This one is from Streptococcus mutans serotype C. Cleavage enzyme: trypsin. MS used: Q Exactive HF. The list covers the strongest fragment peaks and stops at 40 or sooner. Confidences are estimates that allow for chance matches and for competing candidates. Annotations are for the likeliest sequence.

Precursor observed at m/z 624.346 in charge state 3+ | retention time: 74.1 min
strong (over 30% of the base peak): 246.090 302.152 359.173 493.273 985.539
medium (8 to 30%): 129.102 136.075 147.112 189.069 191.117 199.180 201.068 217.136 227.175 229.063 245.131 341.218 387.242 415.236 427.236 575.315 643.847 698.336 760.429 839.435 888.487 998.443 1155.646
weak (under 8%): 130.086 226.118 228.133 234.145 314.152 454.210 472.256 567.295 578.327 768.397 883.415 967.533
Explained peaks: 129.102: y1-H2O, 130.086: y1-NH3, 147.112: y1, 189.069: internal MG, 199.180: internal LL-CO, 217.136: internal IM-CO, 226.118: internal PGA, 227.175: internal LL, 228.133: internal NL, 229.063: b2-NH3, 245.131: internal IM, 246.090: b2, 302.152: internal IMG, 341.218: internal NLL, 359.173: b3, 415.236: internal LIMG, 472.256: b4, 493.273: y11(2+), 575.315: y6, 578.327: y13(2+), 643.847: y14(2+), 760.429: y8, 888.487: y10, 967.533: y11-H2O, 985.539: y11, 1155.646: y13
Candidates, best first:
1) MNLLIMGLPGAGKGTQAAK 99%
Molecular formula: C81H143N23O23S2 | Intensity explained: 80% | Bond coverage: 10 of 18 | Protein's organism: Streptococcus mutans | Order taken from the database: M1-N2, G7-L8, G10-A11, G12-K13, G14-A18
Likely also present: EKVDGAYLDGQMLC(cam)FK (3+, m/z 625.30): 454.210: y3, 567.295: y4, 698.336: y5, 883.415: y7, 998.443: y8